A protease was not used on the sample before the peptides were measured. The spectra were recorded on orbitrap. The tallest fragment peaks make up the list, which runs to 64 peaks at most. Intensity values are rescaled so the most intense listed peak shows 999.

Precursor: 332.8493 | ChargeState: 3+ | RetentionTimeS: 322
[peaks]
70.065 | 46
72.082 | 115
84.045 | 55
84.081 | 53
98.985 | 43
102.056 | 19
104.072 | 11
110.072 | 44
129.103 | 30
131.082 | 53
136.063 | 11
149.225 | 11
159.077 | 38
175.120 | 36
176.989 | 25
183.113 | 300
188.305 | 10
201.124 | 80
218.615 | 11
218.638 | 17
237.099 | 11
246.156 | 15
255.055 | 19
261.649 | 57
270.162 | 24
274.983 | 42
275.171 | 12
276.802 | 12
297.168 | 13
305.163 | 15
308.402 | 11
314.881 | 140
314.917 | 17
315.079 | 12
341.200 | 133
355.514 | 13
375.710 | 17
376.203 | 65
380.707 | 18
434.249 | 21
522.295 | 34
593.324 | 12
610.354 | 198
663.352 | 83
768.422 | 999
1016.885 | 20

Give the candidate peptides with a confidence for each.
* EVSAAHRAR 0.99

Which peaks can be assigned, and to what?
72.082 is Imm-V; 84.045 is Imm-E-H2O; 102.056 is a1; 110.072 is Imm-H; 131.082 is internal SA-CO; 159.077 is internal SA; 175.120 is y1; 201.124 is a2; 246.156 is y2; 261.649 is y4-NH3^2+; 270.162 is y4^2+; 297.168 is y5-NH3^2+; 341.200 is y6^2+; 375.710 is y7-H2O^2+; 434.249 is y8^2+; 522.295 is y4-NH3; 593.324 is y5-NH3; 610.354 is y5; 768.422 is y7

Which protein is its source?
DNA (cytosine-5)-methyltransferase 3A (DNMT3A, Q9Y6K1), residues 784 to 792.

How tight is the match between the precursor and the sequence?
The mass error is 0.0 ppm, as the calculated m/z is 332.8493.